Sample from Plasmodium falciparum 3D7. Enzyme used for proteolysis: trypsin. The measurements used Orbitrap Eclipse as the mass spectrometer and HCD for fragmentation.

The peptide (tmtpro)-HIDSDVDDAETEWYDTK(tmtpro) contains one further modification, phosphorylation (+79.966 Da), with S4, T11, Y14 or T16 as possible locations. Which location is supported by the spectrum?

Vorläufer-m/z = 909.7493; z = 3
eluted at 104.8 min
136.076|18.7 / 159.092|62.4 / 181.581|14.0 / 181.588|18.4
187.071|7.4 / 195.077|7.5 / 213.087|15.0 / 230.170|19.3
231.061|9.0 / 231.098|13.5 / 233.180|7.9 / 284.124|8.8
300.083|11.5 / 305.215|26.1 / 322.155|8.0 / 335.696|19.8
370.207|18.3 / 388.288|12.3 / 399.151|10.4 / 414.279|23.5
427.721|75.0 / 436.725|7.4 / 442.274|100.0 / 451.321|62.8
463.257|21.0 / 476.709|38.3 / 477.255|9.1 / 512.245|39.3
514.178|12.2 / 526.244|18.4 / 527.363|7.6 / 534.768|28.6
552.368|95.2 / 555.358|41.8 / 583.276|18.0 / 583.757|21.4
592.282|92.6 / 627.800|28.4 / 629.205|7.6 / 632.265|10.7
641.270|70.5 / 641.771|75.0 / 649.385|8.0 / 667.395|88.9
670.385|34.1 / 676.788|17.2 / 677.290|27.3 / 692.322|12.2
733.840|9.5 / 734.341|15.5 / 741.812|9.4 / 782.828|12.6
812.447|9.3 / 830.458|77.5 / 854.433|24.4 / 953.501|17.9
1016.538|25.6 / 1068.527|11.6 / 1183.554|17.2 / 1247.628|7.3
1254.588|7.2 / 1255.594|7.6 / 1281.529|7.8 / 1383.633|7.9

The fragment evidence, b5²⁺ at 476.709, b7²⁺ at 583.757 and b8²⁺ at 641.270, agrees with S4 but not with T11. Checked against b5²⁺ at 476.709, b8²⁺ at 641.270 and y4 at 830.458: S4 fits, no fit for Y14. y2 at 552.368, y3 at 667.395 and y4 at 830.458: consistent with S4, not with T16. S4 carries the modification: (tmtpro)-HIDS(ph)DVDDAETEWYDTK(tmtpro).

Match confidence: 0.99
Fragment matches:
451.321,y1
552.368,y2
667.395,y3
830.458,y4
1016.538,y5
442.274,b1
555.358,b2
670.385,b3
335.696,b3²⁺
476.709,b5²⁺
526.244,b6²⁺
583.757,b7²⁺
1281.529,b8
641.270,b8²⁺
676.788,b9²⁺
649.385,y3-H2O
812.447,y4-H2O
370.207,b4-H3PO4²⁺
854.433,b5-H3PO4
427.721,b5-H3PO4²⁺
953.501,b6-H3PO4
477.255,b6-H3PO4²⁺
1068.527,b7-H3PO4
534.768,b7-H3PO4²⁺
1183.554,b8-H3PO4
592.282,b8-H3PO4²⁺
632.265,b8-H2O²⁺
1254.588,b9-H3PO4
627.800,b9-H3PO4²⁺
1383.633,b10-H3PO4
692.322,b10-H3PO4²⁺
782.828,b11-H2O²⁺
414.279,a1
527.363,a2
187.071,int DA
213.087,int ET-H2O
231.061,int DD
231.098,int ET
136.076,immonium Y
159.092,immonium W
305.215,cleaved tag
641.771,b8²⁺ isotope
677.290,b9²⁺ isotope
1255.594,b9-H3PO4 isotope